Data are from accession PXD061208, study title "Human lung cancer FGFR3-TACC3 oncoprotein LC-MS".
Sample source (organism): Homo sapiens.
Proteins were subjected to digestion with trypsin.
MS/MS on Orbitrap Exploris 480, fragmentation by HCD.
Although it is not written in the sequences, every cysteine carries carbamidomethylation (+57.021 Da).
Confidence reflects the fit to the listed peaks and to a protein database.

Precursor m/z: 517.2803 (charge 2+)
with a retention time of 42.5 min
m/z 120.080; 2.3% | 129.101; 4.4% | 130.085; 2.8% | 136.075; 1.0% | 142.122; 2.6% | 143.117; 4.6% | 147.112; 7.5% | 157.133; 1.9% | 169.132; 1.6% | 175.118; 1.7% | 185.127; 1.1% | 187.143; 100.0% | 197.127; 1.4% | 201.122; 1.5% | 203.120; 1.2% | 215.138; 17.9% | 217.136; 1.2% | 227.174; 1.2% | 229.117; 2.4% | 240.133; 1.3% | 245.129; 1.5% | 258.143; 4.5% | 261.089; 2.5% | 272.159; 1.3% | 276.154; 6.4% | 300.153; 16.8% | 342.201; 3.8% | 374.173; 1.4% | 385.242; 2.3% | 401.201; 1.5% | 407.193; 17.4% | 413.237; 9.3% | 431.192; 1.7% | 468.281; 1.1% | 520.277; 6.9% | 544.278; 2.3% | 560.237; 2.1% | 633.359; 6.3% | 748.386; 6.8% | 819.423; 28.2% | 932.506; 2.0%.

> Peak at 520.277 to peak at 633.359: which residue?
Gap 113.082: leucine or isoleucine (L/I), residue mass 113.084.

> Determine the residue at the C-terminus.
Lysine [K].

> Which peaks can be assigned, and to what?
147.112,y1 +K
276.154,y2 +E
407.193,y3 +M
520.277,y4 +I
633.359,y5 +I
748.386,y6 +D
819.423,y7 +A
932.506,y8 +L
215.138,b2 +TL
401.201,b4 +AD
129.101,y1-18
130.085,y1-17
258.143,y2-18
197.127,b2-18
187.143,a2
157.133,internal-LA-28
185.127,internal-LA
201.122,internal-DI-28
217.136,internal-IM-28
227.174,internal-II
229.117,internal-DI
245.129,internal-IM
261.089,internal-ME
300.153,internal-LAD
342.201,internal-DII
374.173,internal-IME
413.237,internal-LADI

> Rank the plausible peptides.
TLADIIMEK
Match probability: 99%
Could also be: none close

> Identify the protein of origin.
Bystin (BYSL, Q13895), residues 146 to 154.

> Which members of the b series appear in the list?
b2 and b4.

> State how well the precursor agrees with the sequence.
Theoretical m/z 517.2835; mass error -6.3 ppm.